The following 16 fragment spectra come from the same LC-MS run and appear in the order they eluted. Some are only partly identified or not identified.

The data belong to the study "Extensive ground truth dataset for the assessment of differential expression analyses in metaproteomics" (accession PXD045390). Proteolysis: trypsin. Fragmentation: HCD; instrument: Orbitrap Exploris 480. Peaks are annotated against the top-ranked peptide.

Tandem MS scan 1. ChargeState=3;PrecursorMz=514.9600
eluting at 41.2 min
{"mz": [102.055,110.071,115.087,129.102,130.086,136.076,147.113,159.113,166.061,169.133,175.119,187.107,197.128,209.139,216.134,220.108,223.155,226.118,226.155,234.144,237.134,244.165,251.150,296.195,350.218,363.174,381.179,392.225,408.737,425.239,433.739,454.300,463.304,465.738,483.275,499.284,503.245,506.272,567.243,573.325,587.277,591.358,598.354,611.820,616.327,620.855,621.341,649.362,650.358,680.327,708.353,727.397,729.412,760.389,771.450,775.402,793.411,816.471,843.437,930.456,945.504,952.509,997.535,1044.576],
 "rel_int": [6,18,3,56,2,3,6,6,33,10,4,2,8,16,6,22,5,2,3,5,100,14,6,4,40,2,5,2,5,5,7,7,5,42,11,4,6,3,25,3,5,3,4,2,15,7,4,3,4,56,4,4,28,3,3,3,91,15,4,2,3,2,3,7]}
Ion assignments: {"y1+ +K": 147.113, "y2+ +P": 244.165, "y4+ +PL": 454.300, "y5+ +H": 591.358, "y7+ +PQ": 816.471, "y7++": 408.737, "y8+ +E": 945.504, "y9+ +V": 1044.576, "y11++ +PV": 620.855, "b5+": 499.284, "b6+ +V": 598.354, "b7+ +E": 727.397, "b9+ +PQ": 952.509, "b12++ +HPL": 650.358, "y1-H2O+": 129.102, "y1-NH3+": 130.086, "y2-H2O+": 226.155, "immonium E": 102.055, "immonium H": 110.071}
Possible identities: {"SSKPVVEPQHPLPK": "90%"}
Calculated mass: 1541.8566 Da | Matched intensity: 22% | Neutral mass: 1541.858 Da | Residues whose order the peaks leave open: S1-K3, P4-V5, P8-Q9, P11-L12

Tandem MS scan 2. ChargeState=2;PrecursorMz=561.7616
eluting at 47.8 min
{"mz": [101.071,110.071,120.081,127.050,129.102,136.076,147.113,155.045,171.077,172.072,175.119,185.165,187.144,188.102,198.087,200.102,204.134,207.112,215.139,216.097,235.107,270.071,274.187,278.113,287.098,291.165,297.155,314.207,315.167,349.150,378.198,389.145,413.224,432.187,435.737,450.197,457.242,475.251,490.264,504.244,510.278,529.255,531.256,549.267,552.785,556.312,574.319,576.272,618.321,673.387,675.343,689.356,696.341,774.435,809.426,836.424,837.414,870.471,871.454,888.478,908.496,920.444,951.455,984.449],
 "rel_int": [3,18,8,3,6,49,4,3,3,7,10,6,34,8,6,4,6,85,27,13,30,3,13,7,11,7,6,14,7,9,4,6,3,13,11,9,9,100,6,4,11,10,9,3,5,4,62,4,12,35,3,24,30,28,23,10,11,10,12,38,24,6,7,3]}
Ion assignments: {"y1+ +R": 175.119, "y2+ +V": 274.187, "y4+ +TD": 490.264, "y5+ +Q": 618.321, "y6+ +A": 689.356, "y7+ +F": 836.424, "y8+ +D": 951.455, "b2+ +GN": 172.072, "b3+ +D": 287.098, "b2-NH3+": 155.045, "b3-NH3+": 270.071, "immonium Q": 101.071, "immonium F": 120.081}
Possible identities: {"GNDFAQTDVR": "90%"}
Calculated mass: 1121.5102 Da | Matched intensity: 12% | Organism: Rhizobium johnstonii | Neutral mass: 1121.509 Da | Residues whose order the peaks leave open: G1-N2, T7-D8
Likely also present: AYNTVVPSSGK, 2+, precursor 561.79. Ions: y1+ 147.113, y2+ 204.134, b2+ 235.107, y3+ 291.165, b3+ 349.150, y4+ 378.198, b4+ 450.197, y5+ 475.251, b5+ 549.267, y6+ 574.319, y7+ 673.387, y8+ 774.435, y9+ 888.478

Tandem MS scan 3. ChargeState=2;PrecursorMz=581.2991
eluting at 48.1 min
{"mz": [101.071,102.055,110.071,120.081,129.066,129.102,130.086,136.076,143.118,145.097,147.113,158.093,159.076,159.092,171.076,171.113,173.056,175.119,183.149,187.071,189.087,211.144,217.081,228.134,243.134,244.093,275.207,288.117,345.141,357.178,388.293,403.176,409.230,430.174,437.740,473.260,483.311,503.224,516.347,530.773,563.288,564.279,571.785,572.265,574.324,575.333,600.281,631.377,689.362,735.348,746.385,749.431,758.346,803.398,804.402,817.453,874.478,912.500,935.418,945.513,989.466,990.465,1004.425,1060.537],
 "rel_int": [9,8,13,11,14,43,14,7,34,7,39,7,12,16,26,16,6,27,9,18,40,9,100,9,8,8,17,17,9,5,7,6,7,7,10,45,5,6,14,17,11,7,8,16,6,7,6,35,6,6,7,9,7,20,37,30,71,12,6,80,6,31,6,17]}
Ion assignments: {"y1+ +K": 147.113, "y2+ +K": 275.207, "y3+ +L": 388.293, "y4+ +Q": 516.347, "y5+ +D": 631.377, "y6+ +W": 817.453, "y6++": 409.230, "y7+ +G": 874.478, "y7++": 437.740, "y8+ +A": 945.513, "y8++": 473.260, "y9+ +D": 1060.537, "y9++": 530.773, "b2+ +TD": 217.081, "b3+ +A": 288.117, "b4+ +G": 345.141, "y1-H2O+": 129.102, "y1-NH3+": 130.086, "a2+": 189.087, "internal AG": 129.066, "internal DA-CO": 159.076, "internal DA": 187.071, "internal DQ": 244.093, "internal WDQ": 430.174, "immonium Q": 101.071, "immonium W": 159.092}
Possible identities: {"TDAGWDQLKK": "99%"}
Calculated mass: 1160.5826 Da | Matched intensity: 62% | Neutral mass: 1160.584 Da | Residues whose order the peaks leave open: none
Likely also present: GLGEGGDASLQR, 2+, precursor 580.29. Ions: b2+ 171.113, y1+ 175.119, b3+ 228.134, b4+ 357.178, y8+ 803.398, y10+ 989.466

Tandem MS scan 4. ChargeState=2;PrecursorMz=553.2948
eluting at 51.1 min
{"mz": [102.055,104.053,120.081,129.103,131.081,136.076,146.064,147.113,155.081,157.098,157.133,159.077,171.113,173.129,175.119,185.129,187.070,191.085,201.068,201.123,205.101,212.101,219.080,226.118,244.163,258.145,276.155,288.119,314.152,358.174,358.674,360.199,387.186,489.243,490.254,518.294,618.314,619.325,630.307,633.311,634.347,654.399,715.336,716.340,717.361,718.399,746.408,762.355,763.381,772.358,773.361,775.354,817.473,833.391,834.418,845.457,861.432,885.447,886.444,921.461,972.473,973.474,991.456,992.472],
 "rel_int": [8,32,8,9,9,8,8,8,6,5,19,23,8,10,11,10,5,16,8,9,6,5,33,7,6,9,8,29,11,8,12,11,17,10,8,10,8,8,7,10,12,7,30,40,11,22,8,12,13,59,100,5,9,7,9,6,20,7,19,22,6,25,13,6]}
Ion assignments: {"y1+ +R": 175.119, "y6+": 634.347, "y7+ +E": 763.381, "y8+ +A": 834.418, "y9+ +S": 921.461, "b2+ +AL": 185.129, "b7+": 630.307, "a2+": 157.133, "a3+": 244.163, "immonium E": 102.055}
Possible identities: {"ALSAEGTLSTR": "90%"}
Calculated mass: 1104.5775 Da | Matched intensity: 13% | Organism: Rhizobium johnstonii | Neutral mass: 1104.575 Da | Residues whose order the peaks leave open: A1-L2, G6-T7, L8-T10
Likely also present: MSIGPEEANR, 2+, precursor 552.26. Ions: b2+ 219.080, y3+ 360.199, y4+ 489.243, y6+ 715.336, y7+ 772.358, y9+ 972.473

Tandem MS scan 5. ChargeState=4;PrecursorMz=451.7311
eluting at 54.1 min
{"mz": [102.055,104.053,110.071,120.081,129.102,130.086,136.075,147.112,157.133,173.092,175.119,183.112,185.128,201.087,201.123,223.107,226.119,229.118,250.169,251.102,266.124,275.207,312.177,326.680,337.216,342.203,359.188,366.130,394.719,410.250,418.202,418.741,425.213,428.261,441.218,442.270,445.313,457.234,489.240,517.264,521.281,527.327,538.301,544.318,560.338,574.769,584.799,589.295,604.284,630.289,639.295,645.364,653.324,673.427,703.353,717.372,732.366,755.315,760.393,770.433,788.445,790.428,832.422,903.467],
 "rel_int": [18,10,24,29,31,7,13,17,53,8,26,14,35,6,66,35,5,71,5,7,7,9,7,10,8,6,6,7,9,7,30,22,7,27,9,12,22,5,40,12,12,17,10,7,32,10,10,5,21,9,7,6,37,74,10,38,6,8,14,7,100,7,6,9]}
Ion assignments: {"y1+ +R": 175.119, "y3+ +EN": 418.202, "y4+ +V": 517.264, "y5+ +K": 645.364, "y6+ +D": 760.393, "y9++ +DC(cam)I": 574.769, "y10++ +E": 639.295, "b4+": 428.261, "b5+ +V": 527.327, "y10-H2O++": 630.289, "b4-H2O+": 410.250, "immonium E": 102.055}
Possible identities: {"ARVTVEDC(cam)IDKVENR": "90%"}
Calculated mass: 1802.8945 Da | Matched intensity: 15% | Neutral mass: 1802.895 Da | Residues whose order the peaks leave open: A1-T4, D7-I9, E13-N14
Likely also present: LDLDGLKK, 2+, precursor 451.27. Ions: y1+ 147.112, b2+ 229.118, y2+ 275.207, b3+ 342.203, y4+ 445.313, y5+ 560.338, y7+ 788.445

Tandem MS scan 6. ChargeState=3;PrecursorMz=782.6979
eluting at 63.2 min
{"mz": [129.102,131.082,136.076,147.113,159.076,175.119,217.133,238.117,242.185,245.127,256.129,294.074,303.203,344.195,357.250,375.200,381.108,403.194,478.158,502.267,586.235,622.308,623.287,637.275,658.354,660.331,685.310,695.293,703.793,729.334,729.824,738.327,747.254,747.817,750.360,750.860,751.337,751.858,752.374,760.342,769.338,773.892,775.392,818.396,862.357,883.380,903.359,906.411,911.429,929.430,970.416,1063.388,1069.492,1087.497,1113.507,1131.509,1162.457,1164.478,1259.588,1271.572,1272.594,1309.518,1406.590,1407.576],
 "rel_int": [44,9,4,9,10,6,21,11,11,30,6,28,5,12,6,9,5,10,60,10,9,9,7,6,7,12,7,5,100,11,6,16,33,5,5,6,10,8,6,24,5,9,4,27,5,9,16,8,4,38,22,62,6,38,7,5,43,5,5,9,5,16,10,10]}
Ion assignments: {"y1+ +K": 147.113, "y3+ +GV": 303.203, "y6+ +GMM": 622.308, "y7+ +M(ox)": 769.338, "y8+ +N": 883.380, "y9+ +S": 970.416, "y10+ +V": 1069.492, "y15++": 729.824, "b2+ +LK": 242.185, "y1-H2O+": 129.102, "b12-H2O+": 1259.588, "immonium Y": 136.076}
Possible identities: {"LKPEEYQGGTSSVSNM(ox)GMMGVK": "75%", "LKPEEYQGGTSSVSNMGM(ox)MGVK": "5%", "LKPEEYQGGTSSVSNMGMM(ox)GVK": "5%"}
These differ only in where the modification sits.
Neutral mass: 2345.072 Da
Likely also present: ASPFVC(cam)RPGDPSC(cam)D, 2+, precursor 782.83. Ions: b2+ 159.076, b3+ 256.129, y2+ 294.074, y3+ 381.108, y4+ 478.158, b5+ 502.267, b7+ 818.396, y8+ 903.359, y9+ 1063.388, b10+ 1087.497, y10+ 1162.457, y12+ 1406.590

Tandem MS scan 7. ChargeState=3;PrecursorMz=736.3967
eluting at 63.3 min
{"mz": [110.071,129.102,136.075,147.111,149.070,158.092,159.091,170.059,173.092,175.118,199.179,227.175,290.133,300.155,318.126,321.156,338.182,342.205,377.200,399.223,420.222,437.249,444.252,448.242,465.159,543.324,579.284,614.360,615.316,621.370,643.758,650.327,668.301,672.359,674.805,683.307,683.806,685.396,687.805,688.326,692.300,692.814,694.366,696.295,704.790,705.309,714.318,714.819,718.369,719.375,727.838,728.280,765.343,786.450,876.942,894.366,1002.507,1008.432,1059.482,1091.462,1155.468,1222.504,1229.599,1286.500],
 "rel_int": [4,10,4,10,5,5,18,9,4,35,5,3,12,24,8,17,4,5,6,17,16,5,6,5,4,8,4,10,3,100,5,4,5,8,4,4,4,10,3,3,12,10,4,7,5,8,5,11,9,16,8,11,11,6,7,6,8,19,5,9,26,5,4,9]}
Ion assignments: {"y1+ +R": 175.118, "y4+ +TPA": 444.252, "y5+ +V": 543.324, "y6+ +A": 614.360, "y7+ +A": 685.396, "y8+ +T": 786.450, "y10+ +SE": 1002.507, "y17++": 876.942, "b2+ +LL": 227.175, "b3+ +D": 342.205, "y1-NH3+": 158.092, "a2+": 199.179, "immonium H": 110.071}
Possible identities: {"LLDIHTGKTPESETAAVTPAR": "99%"}
Calculated mass: 2206.1594 Da | Matched intensity: 17% | Organism: Rhizobium johnstonii | Neutral mass: 2206.168 Da | Residues whose order the peaks leave open: H5-E11, S12-E13, T18-A20

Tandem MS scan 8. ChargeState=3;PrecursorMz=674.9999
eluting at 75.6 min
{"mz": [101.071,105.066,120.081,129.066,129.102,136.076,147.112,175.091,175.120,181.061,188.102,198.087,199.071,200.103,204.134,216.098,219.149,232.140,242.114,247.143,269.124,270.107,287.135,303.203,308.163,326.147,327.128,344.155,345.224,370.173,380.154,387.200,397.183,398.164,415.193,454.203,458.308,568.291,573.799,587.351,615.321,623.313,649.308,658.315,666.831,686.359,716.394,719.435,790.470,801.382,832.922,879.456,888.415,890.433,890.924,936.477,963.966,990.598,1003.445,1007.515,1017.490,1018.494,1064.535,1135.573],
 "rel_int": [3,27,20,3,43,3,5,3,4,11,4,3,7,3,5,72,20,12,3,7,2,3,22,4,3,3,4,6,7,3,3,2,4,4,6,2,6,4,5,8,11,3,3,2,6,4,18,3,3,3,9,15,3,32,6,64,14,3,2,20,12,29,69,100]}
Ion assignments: {"y1+ +R": 175.120, "y5+": 615.321, "y5++": 308.163, "y6+ +A": 686.359, "y7+ +D": 801.382, "y8+ +S": 888.415, "y9+ +D": 1003.445, "b11+": 1135.573, "immonium Q": 101.071, "immonium F": 120.081}
Possible identities: {"IGSQTALFTTDSDAPQTNR": "90%"}
Calculated mass: 2021.9654 Da | Matched intensity: 19% | Neutral mass: 2021.978 Da | Residues whose order the peaks leave open: I1-T10, P15-N18
Likely also present: SQAGAGYEELLGR, 2+, precursor 675.84. Ions: b2+ 216.098, y2+ 232.140, b3+ 287.135, b4+ 344.155, y3+ 345.224, b5+ 415.193, y4+ 458.308, y5+ 587.351, y6+ 716.394, y7+ 879.456, y8+ 936.477, y9+ 1007.515, y10+ 1064.535

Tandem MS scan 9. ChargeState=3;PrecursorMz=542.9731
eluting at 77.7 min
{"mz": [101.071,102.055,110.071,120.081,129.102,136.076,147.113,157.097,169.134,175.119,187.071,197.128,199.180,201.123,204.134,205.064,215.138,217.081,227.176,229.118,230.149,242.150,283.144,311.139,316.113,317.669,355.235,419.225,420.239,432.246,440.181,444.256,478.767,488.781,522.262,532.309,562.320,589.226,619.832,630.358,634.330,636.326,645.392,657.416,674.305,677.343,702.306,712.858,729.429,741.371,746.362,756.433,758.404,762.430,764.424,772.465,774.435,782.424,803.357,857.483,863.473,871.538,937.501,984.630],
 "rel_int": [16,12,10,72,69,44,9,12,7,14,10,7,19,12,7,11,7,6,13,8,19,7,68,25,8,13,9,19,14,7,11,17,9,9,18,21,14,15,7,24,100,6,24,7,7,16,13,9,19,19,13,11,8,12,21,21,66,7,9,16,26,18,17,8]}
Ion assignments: {"y1+ +K": 147.113, "y7+": 772.465, "y8+ +V": 871.538, "y9+ +I": 984.630, "y14++": 764.424, "b2+ +VG": 157.097, "y2-H2O+": 230.149, "a2+": 129.102, "immonium E": 102.055}
Possible identities: {"VGEEVEIVGIRPTTK": "90%"}
Calculated mass: 1625.8988 Da | Matched intensity: 16% | Neutral mass: 1625.897 Da | Residues whose order the peaks leave open: E3-E6, G9-T14

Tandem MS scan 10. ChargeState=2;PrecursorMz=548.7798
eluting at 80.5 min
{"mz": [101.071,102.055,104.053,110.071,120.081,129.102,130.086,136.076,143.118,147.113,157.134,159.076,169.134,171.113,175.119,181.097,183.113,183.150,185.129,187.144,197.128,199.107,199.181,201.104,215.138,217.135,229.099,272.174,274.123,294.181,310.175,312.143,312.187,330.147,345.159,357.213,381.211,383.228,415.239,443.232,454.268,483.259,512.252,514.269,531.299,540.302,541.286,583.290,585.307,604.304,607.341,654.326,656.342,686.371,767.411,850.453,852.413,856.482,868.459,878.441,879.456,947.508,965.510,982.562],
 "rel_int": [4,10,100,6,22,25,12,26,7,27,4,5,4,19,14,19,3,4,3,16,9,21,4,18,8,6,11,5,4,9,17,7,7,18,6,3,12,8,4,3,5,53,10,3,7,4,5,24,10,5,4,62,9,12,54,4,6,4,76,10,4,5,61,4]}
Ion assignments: {"y1+ +K": 147.113, "y2+ +Y": 310.175, "y3+ +A": 381.211, "y4+ +M": 512.252, "y5+ +A": 583.290, "y6+ +A": 654.326, "y7+ +L": 767.411, "y8+ +T": 868.459, "y9+ +P": 965.510, "y9++": 483.259, "b2+ +MP": 229.099, "b3+ +T": 330.147, "b4+ +L": 443.232, "b5+ +A": 514.269, "b6+ +A": 585.307, "y1-H2O+": 129.102, "y1-NH3+": 130.086, "y8-H2O+": 850.453, "y9-H2O+": 947.508, "a2+": 201.104, "a4+": 415.239, "internal LA-CO": 157.134, "internal PT-CO": 171.113, "internal PT-H2O": 181.097, "internal LA": 185.129, "internal TL-CO": 187.144, "internal TL-H2O": 197.128, "internal PT": 199.107, "internal TL": 215.138, "internal AAM": 274.123, "internal AAMA": 345.159, "internal TLAA": 357.213, "internal PTLA": 383.228, "internal PTLAA": 454.268, "immonium M": 104.053, "immonium Y": 136.076}
Possible identities: {"MPTLAAMAYK": "99%"}
Calculated mass: 1095.5457 Da | Matched intensity: 80% | Neutral mass: 1095.545 Da | Residues whose order the peaks leave open: none

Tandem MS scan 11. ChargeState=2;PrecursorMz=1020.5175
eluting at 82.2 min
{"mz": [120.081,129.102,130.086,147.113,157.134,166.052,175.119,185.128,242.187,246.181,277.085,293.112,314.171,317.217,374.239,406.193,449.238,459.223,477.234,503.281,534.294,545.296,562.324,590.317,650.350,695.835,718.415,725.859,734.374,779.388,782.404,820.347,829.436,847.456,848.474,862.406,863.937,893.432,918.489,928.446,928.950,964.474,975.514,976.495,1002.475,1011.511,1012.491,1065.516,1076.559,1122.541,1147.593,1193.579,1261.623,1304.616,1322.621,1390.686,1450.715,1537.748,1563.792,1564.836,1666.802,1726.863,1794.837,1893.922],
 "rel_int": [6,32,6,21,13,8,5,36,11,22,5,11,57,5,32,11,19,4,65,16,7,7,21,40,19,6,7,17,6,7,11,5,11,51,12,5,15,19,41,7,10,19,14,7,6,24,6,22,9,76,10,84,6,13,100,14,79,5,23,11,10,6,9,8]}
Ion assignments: {"y1+ +K": 147.113, "y2+ +V": 246.181, "y3+ +A": 317.217, "y4+ +G": 374.239, "y5+ +E": 503.281, "y6+ +F": 650.350, "y7+ +E": 779.388, "y8+ +N": 893.432, "y9+ +A": 964.474, "y10+ +T": 1065.516, "y11+ +G": 1122.541, "y12+ +A": 1193.579, "y13+ +E": 1322.621, "y14+ +K": 1450.715, "y14++": 725.859, "y15+ +L": 1563.792, "y15++": 782.404, "y16+ +Y": 1726.863, "y16++": 863.937, "y17++ +E": 928.446, "b2+ +AL": 185.128, "b3+ +E": 314.171, "b4+ +Y": 477.234, "b5+ +L": 590.317, "b6+ +K": 718.415, "b7+ +E": 847.456, "b8+ +A": 918.489, "b9+ +G": 975.514, "b10+ +T": 1076.559, "b11+ +A": 1147.593, "b13+ +NE": 1390.686, "b14+ +F": 1537.748, "b15+ +E": 1666.802, "b16++ +G": 862.406, "b17+ +A": 1794.837, "b18+ +V": 1893.922, "y1-H2O+": 129.102, "y1-NH3+": 130.086, "y13-H2O+": 1304.616, "y18-NH3++": 976.495, "b4-H2O+": 459.223, "b7-H2O+": 829.436, "a2+": 157.134, "a4+": 449.238, "a5+": 562.324, "precursor-H2O++": 1011.511, "internal LK": 242.187, "internal EY": 293.112, "internal EYLK": 534.294, "immonium F": 120.081, "y17++ isotope": 928.950}
Possible identities: {"ALEYLKEAGTANEFEGAVK": "99%"}
Calculated mass: 2039.0211 Da | Matched intensity: 93% | Neutral mass: 2039.020 Da | Residues whose order the peaks leave open: A1-L2

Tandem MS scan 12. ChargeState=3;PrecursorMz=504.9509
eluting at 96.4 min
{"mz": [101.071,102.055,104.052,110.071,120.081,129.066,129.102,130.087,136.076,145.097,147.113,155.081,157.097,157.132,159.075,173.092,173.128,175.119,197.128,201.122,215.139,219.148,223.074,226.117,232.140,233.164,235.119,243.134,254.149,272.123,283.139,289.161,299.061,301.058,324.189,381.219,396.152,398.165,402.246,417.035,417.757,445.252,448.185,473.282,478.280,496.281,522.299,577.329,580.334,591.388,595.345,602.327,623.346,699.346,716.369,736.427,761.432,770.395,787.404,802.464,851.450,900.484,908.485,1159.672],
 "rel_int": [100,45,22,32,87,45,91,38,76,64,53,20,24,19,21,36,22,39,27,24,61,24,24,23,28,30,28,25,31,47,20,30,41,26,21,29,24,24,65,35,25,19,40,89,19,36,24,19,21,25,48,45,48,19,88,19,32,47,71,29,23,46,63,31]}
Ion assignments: {"y1+ +R": 175.119, "y2+ +N": 289.161, "y3+ +I": 402.246, "y4+ +A": 473.282, "y5+ +E": 602.327, "y6+ +N": 716.369, "y7+ +A": 787.404, "y8+ +L": 900.484, "b2+ +EI": 243.134, "y6-NH3+": 699.346, "b3-H2O+": 324.189, "b5-H2O+": 496.281, "b6-H2O+": 595.345, "a1+": 102.055, "a2+": 215.139}
Possible identities: {"EIVATVLANEAINR": "99%"}
Calculated mass: 1511.8308 Da | Matched intensity: 30% | Neutral mass: 1511.831 Da | Residues whose order the peaks leave open: E1-I2, V3-V6

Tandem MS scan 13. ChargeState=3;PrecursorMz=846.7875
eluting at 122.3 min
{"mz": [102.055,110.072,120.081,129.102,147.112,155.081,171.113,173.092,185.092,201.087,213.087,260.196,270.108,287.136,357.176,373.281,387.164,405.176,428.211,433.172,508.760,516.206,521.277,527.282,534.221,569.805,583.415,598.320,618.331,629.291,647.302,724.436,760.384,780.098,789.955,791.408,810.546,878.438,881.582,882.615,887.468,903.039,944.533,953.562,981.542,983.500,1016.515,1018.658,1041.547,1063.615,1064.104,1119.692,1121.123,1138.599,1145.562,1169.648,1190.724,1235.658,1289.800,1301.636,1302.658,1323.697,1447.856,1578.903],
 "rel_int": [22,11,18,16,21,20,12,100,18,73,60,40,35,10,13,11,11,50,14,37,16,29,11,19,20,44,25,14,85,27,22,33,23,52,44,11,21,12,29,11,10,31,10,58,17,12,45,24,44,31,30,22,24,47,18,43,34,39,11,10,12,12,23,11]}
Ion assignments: {"y1+ +K": 147.112, "y2+ +L": 260.196, "y3+ +I": 373.281, "y5+ +PL": 583.415, "y7+ +LN": 810.546, "y8+ +A": 881.582, "y10+ +TH": 1119.692, "y11+ +A": 1190.724, "y12+ +V": 1289.800, "y14+ +GT": 1447.856, "y14++": 724.436, "y15+ +M": 1578.903, "y15++": 789.955, "y17++ +IL": 903.039, "y18++ +T": 953.562, "y20++ +GY": 1063.615, "y21++ +D": 1121.123, "y22++ +P": 1169.648, "y22+++": 780.098, "b2+ +AE": 201.087, "y1-H2O+": 129.102, "a2+": 173.092, "internal PD-CO": 185.092, "internal PD": 213.087, "internal PDG": 270.108, "internal PDGY": 433.172, "internal PDGYT": 534.221, "internal PDGYTI": 647.302, "immonium E": 102.055, "immonium H": 110.072}
Possible identities: {"AEPDGYTILMGTVATHALNPLILK": "90%"}
Calculated mass: 2537.3563 Da | Matched intensity: 56% | Neutral mass: 2537.341 Da | Residues whose order the peaks leave open: A1-E2, G5-Y6, G11-T12, T15-H16, L18-N19, P20-L21
Likely also present: GLADAVAVGNIFSSPPPGPILQC(cam)TR, 3+, precursor 846.45. Ions: b2+ 171.113, b4+ 357.176, b5+ 428.211, b6+ 527.282, b7+ 598.320, b11+ 981.542, y9+ 1041.547, y10+ 1138.599, y11+ 1235.658

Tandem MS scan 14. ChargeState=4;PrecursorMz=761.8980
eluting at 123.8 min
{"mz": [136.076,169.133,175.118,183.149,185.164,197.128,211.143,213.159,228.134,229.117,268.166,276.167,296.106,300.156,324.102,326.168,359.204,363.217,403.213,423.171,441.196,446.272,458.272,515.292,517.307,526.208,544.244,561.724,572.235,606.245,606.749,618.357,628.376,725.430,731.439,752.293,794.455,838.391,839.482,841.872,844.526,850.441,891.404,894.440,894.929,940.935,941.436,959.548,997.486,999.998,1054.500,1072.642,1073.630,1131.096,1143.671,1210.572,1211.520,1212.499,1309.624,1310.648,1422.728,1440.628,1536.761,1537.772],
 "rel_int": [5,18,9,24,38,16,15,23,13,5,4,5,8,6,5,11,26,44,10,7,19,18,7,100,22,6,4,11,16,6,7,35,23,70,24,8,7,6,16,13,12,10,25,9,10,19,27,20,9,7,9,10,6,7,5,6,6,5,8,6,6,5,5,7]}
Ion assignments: {"y1+ +R": 175.118, "y3+ +PS": 359.204, "y4+ +V": 458.272, "y5+ +G": 515.292, "y6+ +L": 628.376, "y7+ +P": 725.430, "y7++": 363.217, "y21++": 1131.096, "b2+ +IV": 213.159, "b18++": 997.486, "y10-H2O++": 517.307, "a2+": 185.164, "internal VP-CO": 169.133, "internal PL-CO": 183.149, "internal VP": 197.128, "internal PL": 211.143, "internal LN": 228.134, "internal VE": 229.117, "internal PLG": 268.166, "internal PVE": 326.168, "internal PVED": 441.196, "internal PVEDM": 572.235}
Possible identities: {"IVPVEDMPFLEDGTHVDVVLNPLGVPSR": "90%"}
Calculated mass: 3043.5689 Da | Matched intensity: 55% | Neutral mass: 3043.563 Da | Residues whose order the peaks leave open: I1-V2, P3-M7, P8-V18, V19-N21, P26-S27
Likely also present: C(cam)YVEAESETAALDLLTAGLTR, 3+, precursor 761.71. Ions: y2+ 276.167, b2+ 324.102, b3+ 423.171, y4+ 446.272, y6+ 618.357, y7+ 731.439, b6+ 752.293, y8+ 844.526, y9+ 959.548, y11+ 1143.671

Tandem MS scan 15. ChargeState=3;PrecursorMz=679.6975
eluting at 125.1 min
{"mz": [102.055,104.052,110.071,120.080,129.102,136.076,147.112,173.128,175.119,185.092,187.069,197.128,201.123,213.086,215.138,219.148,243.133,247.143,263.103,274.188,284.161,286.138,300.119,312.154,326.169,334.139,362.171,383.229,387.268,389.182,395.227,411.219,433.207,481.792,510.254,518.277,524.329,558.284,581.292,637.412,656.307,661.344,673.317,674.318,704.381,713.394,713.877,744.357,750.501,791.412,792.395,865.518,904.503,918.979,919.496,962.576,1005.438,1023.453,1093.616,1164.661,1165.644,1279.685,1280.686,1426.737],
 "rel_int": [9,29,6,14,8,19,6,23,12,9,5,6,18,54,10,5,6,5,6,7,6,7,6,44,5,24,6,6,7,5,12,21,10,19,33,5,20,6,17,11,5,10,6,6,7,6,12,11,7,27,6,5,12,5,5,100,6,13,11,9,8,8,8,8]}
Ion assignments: {"y1+ +R": 175.119, "y2+ +V": 274.188, "y3+ +L": 387.268, "y4+ +H": 524.329, "y5+ +I": 637.412, "y6+ +L": 750.501, "y7+ +D": 865.518, "y8+ +P": 962.576, "y8++": 481.792, "y9+ +M": 1093.616, "y10+ +A": 1164.661, "y11+ +D": 1279.685, "y12+ +F": 1426.737, "y12++": 713.877, "y16++": 918.979, "b2+ +LS": 201.123, "a2+": 173.128, "internal SPD": 300.119, "internal PDV": 312.154, "internal PDL": 326.169, "internal FDA": 334.139, "internal VFD": 362.171, "internal VFDA": 433.207, "internal PDVVFD": 673.317, "immonium M": 104.052, "immonium H": 110.071, "immonium F": 120.080, "y11+ isotope": 1280.686}
Possible identities: {"LSPDVVFDAMPDLIHLVR": "99%"}
Calculated mass: 2036.0765 Da | Matched intensity: 53% | Neutral mass: 2036.071 Da | Residues whose order the peaks leave open: L1-S2, P3-V6
Likely also present: QMIAETYADLLSSVIEEK, 3+, precursor 680.67. Ions: y1+ 147.112, y4+ 518.277, b6+ 674.318, y6+ 704.381, y7+ 791.412, y8+ 904.503

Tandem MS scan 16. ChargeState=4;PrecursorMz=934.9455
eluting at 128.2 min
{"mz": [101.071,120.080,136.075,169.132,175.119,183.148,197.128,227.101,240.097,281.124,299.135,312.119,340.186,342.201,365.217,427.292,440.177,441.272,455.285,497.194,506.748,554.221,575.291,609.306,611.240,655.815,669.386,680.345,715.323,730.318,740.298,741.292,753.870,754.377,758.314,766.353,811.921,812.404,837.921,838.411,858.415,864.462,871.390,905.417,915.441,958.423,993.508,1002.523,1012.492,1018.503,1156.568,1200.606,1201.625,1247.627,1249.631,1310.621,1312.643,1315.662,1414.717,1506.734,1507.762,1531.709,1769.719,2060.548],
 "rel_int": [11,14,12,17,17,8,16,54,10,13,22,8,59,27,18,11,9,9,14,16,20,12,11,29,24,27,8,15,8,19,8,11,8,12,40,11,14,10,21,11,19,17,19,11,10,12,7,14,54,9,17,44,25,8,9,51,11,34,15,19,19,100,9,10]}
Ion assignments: {"y1+ +R": 175.119, "y5+": 575.291, "y7+ +PW": 858.415, "y8+ +G": 915.441, "y9+ +P": 1012.492, "y9++": 506.748, "y12+ +PSN": 1310.621, "y12++": 655.815, "y14+ +PV": 1506.734, "y14++": 753.870, "y16++ +PA": 837.921, "b3+ +(pyro)-QAE": 312.119, "b4+ +Q": 440.177, "b5+ +G": 497.194, "b6+ +G": 554.221, "b7+ +G": 611.240, "b8+ +F": 758.314, "b9+ +L": 871.390, "b10+ +S": 958.423, "b8-H2O+": 740.298, "b8-NH3+": 741.292, "a8+": 730.318, "internal PSN-H2O": 281.124, "internal PSN": 299.135, "internal PAPV": 365.217, "immonium Q": 101.071, "immonium F": 120.080, "y14++ isotope": 754.377}
Possible identities: {"(pyro)-QAEQGGGFLSSIFGNTQTQQPAPVPSNPGPWGQQSR": "90%"}
Calculated mass: 3735.7666 Da | Matched intensity: 43% | Neutral mass: 3735.753 Da | Residues whose order the peaks leave open: Q1-E3, S11-Q20, P21-A22, P23-V24, P25-N27, P30-W31, G32-S35